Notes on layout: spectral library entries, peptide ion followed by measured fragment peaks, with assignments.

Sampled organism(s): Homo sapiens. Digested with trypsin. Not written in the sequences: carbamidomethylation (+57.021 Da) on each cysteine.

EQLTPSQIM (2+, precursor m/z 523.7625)
164.196	19	?
240.093	38	b2-H2O
242.150	21	?
258.107	23	b2
258.140	20	?
263.144	24	y2
268.100	22	?
286.151	21	?
294.182	22	?
295.139	44	PSQ-H2O internal
313.149	76	PSQ internal
314.146	17	?
319.659	57	?
332.191	20	?
337.122	18	?
369.139	17	?
371.186	23	b3
372.127	18	?
374.181	17	y3-NH3
382.212	18	?
398.239	25	?
404.186	19	?
424.222	25	?
426.233	35	PSQI internal
427.245	21	?
436.210	29	?
438.245	49	?
442.191	17	?
454.227	77	b4-H2O
459.195	17	?
471.256	18	?
472.237	100	b4
473.246	22	?
526.297	20	?
526.568	19	?
534.270	17	?
551.276	17	b5-H2O
560.274	18	?
561.285	18	?
570.249	21	?
584.267	23	?
587.363	20	?
633.356	29	?
638.313	48	b6-H2O
640.862	32	?
642.350	19	?
644.369	23	?
656.334	28	b6
671.306	20	?
673.350	19	?
683.334	21	?
705.349	25	?
708.420	18	?
735.721	18	?
745.419	25	?
748.370	28	?
749.346	19	?
756.390	22	?
757.398	31	?
766.371	78	b7-H2O
784.378	58	b7
801.398	18	?
845.460	18	?
932.500	36	?
Certainty: 95%